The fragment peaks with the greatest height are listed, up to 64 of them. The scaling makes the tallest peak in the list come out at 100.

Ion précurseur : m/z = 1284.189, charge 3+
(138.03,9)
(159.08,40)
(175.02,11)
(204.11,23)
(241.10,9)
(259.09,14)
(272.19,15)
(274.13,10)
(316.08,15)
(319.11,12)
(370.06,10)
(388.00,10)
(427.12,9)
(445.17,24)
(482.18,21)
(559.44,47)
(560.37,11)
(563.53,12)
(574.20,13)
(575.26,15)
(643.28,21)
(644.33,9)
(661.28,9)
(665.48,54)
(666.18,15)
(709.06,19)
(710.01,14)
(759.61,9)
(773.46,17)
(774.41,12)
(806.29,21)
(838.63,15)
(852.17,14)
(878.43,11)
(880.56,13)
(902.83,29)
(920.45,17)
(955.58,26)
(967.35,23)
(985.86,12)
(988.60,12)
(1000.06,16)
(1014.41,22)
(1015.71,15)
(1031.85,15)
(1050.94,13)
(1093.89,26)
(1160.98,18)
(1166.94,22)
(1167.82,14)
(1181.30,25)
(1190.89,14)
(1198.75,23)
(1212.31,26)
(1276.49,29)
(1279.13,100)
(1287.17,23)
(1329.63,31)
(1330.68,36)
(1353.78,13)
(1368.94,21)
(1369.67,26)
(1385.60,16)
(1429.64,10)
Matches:
* [+42.0106]-SEWESYYKTEGEEEEEEEESPDTGGEYKYSGR [strong, 90%]
Formula: C164H228N38O70
Theoretical neutral mass: 3849.5449 Da
Explained intensity: 39%
Bond coverage: 15 of 31
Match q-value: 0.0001
Neutral mass: 3849.545 Da
Order not fixed by the main ion series: S1-E2, T9-E14, P21-D22, T23-E26, Y27-K28, S30-G31
Fragment assignments:
(138.03,9) [?]
(159.08,40) [immonium W]
(175.02,11) [y1]
(204.11,23) [?]
(241.10,9) [b2-H2O]
(259.09,14) [b2]
(272.19,15) [?]
(274.13,10) [?]
(316.08,15) [?]
(319.11,12) [y3]
(370.06,10) [?]
(388.00,10) [?]
(427.12,9) [b3-H2O]
(445.17,24) [b3]
(482.18,21) [y4]
(559.44,47) [y10(2+)]
(560.37,11) [?]
(563.53,12) [?]
(574.20,13) [b4]
(575.26,15) [?]
(643.28,21) [b5-H2O]
(644.33,9) [b5-H2O M+1]
(661.28,9) [b5]
(665.48,54) [y12(2+)]
(666.18,15) [?]
(709.06,19) [y13(2+)]
(710.01,14) [?]
(759.61,9) [?]
(773.46,17) [y6]
(774.41,12) [?]
(806.29,21) [b6-H2O]
(838.63,15) [?]
(852.17,14) [?]
(878.43,11) [?]
(880.56,13) [?]
(902.83,29) [?]
(920.45,17) [?]
(955.58,26) [y25(3+)]
(967.35,23) [y17(2+)]
(985.86,12) [?]
(988.60,12) [?]
(1000.06,16) [?]
(1014.41,22) [?]
(1015.71,15) [?]
(1031.85,15) [y18(2+)]
(1050.94,13) [?]
(1093.89,26) [?]
(1160.98,18) [?]
(1166.94,22) [?]
(1167.82,14) [?]
(1181.30,25) [?]
(1190.89,14) [?]
(1198.75,23) [?]
(1212.31,26) [?]
(1276.49,29) [?]
(1279.13,100) [?]
(1287.17,23) [?]
(1329.63,31) [y12]
(1330.68,36) [?]
(1353.78,13) [?]
(1368.94,21) [y24(2+)]
(1369.67,26) [?]
(1385.60,16) [b11-NH3]
(1429.64,10) [?]

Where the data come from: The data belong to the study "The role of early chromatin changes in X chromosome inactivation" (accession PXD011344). The material is from Mus musculus. Experimental condition: strain: TX1072 female embryonic stem cell line or derived clone; material: embryonic stem cell nuclear extract; extract: anti-FLAG immunoprecipitation, on-bead digest. Peptides were produced with trypsin as the protease. Recorded with HCD fragmentation (instrument: Orbitrap Fusion). Fragments were measured at unit resolution, so match them within 0.5 m/z.